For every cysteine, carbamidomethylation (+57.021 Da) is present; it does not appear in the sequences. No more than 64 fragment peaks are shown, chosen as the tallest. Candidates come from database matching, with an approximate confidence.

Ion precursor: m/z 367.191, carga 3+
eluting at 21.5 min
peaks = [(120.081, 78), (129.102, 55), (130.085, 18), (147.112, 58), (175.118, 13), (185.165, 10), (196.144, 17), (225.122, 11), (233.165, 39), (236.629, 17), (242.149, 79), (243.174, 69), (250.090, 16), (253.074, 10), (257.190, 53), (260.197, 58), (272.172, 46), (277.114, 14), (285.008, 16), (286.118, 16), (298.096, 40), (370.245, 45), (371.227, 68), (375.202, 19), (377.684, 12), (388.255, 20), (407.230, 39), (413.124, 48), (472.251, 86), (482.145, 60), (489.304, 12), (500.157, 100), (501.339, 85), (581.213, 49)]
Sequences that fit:
  CHDSVIQIK (99%)
Calculated monoisotopic mass: 1098.5492 Da | Backbone bonds with an ion: 7 of 8 | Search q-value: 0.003 | Order not fixed by the main ion series: C1-H2
Peak labels:
129.102,y1-H2O
130.085,y1-NH3
147.112,y1
242.149,int(IQ)
243.174,y2-NH3
260.197,y2
298.096,b2
370.245,y3-H2O
371.227,y3-NH3
388.255,y3
413.124,b3
482.145,b4-H2O
500.157,b4
501.339,y4
581.213,b5-H2O

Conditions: The proteins packaged in purified particles of medusavirus, a large DNA virus from hot spring water that infects Acanthamoeba, were identified. A single shotgun proteomics run of the purified virions was acquired. The sample: organism: Medusavirus; material: purified virus particles; extract: whole virion proteins, tryptic digest; genome: AP018495. Protease for the digest: trypsin. These spectra were measured on Q Exactive Plus.